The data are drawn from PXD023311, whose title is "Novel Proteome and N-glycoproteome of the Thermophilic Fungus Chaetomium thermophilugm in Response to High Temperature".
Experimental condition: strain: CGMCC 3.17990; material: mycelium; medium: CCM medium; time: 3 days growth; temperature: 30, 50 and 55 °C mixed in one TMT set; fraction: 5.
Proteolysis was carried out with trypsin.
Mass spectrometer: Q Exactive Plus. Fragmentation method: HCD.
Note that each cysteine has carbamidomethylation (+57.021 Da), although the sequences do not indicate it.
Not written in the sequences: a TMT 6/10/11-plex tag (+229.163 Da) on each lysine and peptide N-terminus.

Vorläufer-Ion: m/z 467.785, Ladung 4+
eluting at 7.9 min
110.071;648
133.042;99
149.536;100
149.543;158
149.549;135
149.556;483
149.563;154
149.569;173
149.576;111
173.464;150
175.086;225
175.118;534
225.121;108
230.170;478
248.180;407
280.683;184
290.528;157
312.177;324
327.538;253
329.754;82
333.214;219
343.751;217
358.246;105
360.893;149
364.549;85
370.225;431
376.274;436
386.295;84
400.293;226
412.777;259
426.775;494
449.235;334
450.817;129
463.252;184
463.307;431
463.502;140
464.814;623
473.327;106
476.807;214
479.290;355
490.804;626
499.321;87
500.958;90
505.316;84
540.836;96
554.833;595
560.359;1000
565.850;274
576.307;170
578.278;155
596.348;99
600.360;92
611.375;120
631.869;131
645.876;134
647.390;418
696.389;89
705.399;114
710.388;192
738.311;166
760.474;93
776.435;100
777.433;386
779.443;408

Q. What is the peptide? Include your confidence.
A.
1. KQHQQLSPSK [almost certain]

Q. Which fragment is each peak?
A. 110.071 (H immonium), 230.170 (whole tag), 280.683 (y3++), 327.538 (b4+++), 358.246 (b2++), 370.225 (b5+++), 376.274 (y1), 426.775 (b3++), 463.307 (y2), 490.804 (b4++), 554.833 (b5++), 560.359 (y3), 611.375 (b6++), 647.390 (y4), 760.474 (y5)

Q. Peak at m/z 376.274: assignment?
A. m/z 376.274 is labelled y1, which refers to the last residue (K), charge 1+.